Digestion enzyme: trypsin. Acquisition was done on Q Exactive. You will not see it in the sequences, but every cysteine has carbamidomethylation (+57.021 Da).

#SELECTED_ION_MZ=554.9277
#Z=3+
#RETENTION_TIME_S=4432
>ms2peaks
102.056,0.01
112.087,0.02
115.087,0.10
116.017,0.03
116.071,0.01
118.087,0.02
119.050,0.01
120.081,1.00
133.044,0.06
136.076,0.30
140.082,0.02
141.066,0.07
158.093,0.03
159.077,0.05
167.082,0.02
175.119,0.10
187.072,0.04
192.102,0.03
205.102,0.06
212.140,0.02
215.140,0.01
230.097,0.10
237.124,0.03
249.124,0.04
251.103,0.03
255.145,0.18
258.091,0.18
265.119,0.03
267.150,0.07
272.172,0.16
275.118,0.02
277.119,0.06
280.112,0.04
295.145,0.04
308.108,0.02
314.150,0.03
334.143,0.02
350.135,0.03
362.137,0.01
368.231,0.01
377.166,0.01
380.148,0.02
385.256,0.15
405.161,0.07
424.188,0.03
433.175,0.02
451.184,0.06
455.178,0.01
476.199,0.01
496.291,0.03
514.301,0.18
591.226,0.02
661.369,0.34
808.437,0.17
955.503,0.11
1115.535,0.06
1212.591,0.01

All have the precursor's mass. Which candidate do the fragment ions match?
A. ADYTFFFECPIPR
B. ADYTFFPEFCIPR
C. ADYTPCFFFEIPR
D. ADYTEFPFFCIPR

Candidate C, ADYTPCFFFEIPR. Match counts for b and y ions: 7 for A, 7 for B, 12 for C and 7 for D.

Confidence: very high, 99%
Matched peaks:
- y1 +R, 175.119
- y2 +P, 272.172
- y3 +I, 385.256
- y4 +E, 514.301
- y5 +F, 661.369
- y6 +F, 808.437
- y7 +F, 955.503
- y8 +C, 1115.535
- y9 +P, 1212.591
- b2 +AD, 187.072
- b3 +Y, 350.135
- b4 +T, 451.184
- y1-NH3, 158.093
- y2-NH3, 255.145
- y3-NH3, 368.231
- y4-H2O, 496.291
- b4-H2O, 433.175
- a2, 159.077
- int(PC-CO), 230.097
- int(YT-CO), 237.124
- int(FE-CO), 249.124
- int(PC), 258.091
- int(YT), 265.119
- int(FF-CO), 267.150
- int(FE), 277.119
- int(CF-CO), 280.112
- int(FF), 295.145
- int(CF), 308.108
- int(DYT-H2O), 362.137
- int(DYT), 380.148
- int(PCF), 405.161
- int(FFE), 424.188
- int(CFF), 455.178
- imm. E, 102.056
- imm. R-NH3, 112.087
- imm. F, 120.081
- imm. C(cam), 133.044
- imm. Y, 136.076